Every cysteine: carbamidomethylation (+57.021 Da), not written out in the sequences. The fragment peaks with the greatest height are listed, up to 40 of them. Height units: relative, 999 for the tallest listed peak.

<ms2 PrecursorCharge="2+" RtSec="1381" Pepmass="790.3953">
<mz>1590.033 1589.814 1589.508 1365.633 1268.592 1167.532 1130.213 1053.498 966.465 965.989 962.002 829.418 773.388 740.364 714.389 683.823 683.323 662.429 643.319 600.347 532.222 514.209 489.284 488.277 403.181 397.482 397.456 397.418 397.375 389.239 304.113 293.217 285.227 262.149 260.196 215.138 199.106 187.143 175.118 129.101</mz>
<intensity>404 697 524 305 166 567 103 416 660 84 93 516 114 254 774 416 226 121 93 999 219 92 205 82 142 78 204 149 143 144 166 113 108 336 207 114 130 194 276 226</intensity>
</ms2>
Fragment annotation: 175.118 [y1]; 187.143 [a2]; 199.106 [int. TP]; 215.138 [b2]; 262.149 [y2]; 600.347 [y5]; 683.323 [y12(2+)]; 714.389 [y6]; 829.418 [y7]; 966.465 [y8]; 1053.498 [y9]; 1167.532 [y10]; 1268.592 [y11]; 1365.633 [y12]
ID: LTPTNSHDNPQISR
Confidence: 99%
PTMs: none | Elemental formula: C65H106N22O24 | Monoisotopic mass: 1578.7750 Da | Bonds covered: 10 of 13 | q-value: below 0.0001 | Neutral mass: 1578.776 Da | Residues the ladder does not order: L1-T2, P10-I12

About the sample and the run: Source species: Schistosoma mansoni. Conditions of this sample: material: esophageal fragment; time: adult, 45 days after mouse infection. Digestion: trypsin.